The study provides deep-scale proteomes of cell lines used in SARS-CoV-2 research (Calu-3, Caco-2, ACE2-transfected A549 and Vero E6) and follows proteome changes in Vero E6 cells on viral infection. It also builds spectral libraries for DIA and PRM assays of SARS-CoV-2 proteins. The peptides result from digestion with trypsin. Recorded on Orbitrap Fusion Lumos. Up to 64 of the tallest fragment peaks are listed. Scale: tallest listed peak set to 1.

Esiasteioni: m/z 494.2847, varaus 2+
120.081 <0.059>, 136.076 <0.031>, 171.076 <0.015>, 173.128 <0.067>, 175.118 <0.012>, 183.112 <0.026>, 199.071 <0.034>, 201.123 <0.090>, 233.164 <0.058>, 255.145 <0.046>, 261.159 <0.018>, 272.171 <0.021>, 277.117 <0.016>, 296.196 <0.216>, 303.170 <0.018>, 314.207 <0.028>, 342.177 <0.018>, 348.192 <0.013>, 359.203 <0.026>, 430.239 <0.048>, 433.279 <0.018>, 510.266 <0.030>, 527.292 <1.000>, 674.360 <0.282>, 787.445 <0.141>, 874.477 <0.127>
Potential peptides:
1. LSLFPASPR, probability 0.99
Calculated mass: 986.5549 Da | Precursor error: -0.1 ppm | Cleavages seen: 8 of 8
Matched peaks:
120.081 <0.059> [imm F], 136.076 <0.031> [?], 171.076 <0.015> [?], 173.128 <0.067> [a2], 175.118 <0.012> [y1], 183.112 <0.026> [b2-H2O], 199.071 <0.034> [?], 201.123 <0.090> [b2], 233.164 <0.058> [int(LF-CO)], 255.145 <0.046> [y2-NH3], 261.159 <0.018> [int(LF)], 272.171 <0.021> [y2], 277.117 <0.016> [?], 296.196 <0.216> [b3-H2O], 303.170 <0.018> [?], 314.207 <0.028> [b3], 342.177 <0.018> [y3-NH3], 348.192 <0.013> [int(SLF)], 359.203 <0.026> [y3], 430.239 <0.048> [y4], 433.279 <0.018> [?], 510.266 <0.030> [y5-NH3], 527.292 <1.000> [y5], 674.360 <0.282> [y6], 787.445 <0.141> [y7], 874.477 <0.127> [y8]